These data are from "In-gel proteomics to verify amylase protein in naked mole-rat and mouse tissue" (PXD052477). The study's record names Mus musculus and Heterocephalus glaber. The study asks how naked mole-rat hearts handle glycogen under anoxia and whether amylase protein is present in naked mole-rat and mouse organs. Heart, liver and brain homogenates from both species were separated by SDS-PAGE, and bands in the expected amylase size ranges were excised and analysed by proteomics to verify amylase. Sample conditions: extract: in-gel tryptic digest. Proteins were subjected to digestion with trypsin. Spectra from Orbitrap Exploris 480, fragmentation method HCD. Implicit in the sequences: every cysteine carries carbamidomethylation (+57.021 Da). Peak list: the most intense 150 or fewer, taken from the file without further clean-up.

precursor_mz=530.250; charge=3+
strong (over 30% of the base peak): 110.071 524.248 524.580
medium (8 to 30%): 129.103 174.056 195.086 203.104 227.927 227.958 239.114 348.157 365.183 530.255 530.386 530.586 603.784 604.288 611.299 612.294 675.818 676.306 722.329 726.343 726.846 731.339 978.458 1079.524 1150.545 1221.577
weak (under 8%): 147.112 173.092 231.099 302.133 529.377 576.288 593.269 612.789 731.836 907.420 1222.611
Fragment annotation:
immonium H: 110.07
y1-H2O: 129.10
y1: 147.11
internal-AT: 173.09
internal-TE-CO: 203.10
internal-TE: 231.10
b2: 239.11
internal-TEA: 302.13
y2-NH3: 348.16
y2: 365.18
parent-H2O³⁺: 524.25
parent-H2O³⁺ M+1: 524.58
b6-H2O: 593.27
b11-H2O²⁺: 603.78
b11-H2O²⁺ M+1: 604.29
y10²⁺: 611.30
y11²⁺: 675.82
y12²⁺: 726.34
y12²⁺ M+1: 726.85
y6: 907.42
y7: 978.46
y8: 1079.52
y9: 1150.55
y10: 1221.58
Leading candidate: HTEAATAQREEW[Dioxidation]K (prob. 90%)
Calculated mass: 1587.7277 Da; Residues the ladder does not order: Q8-E11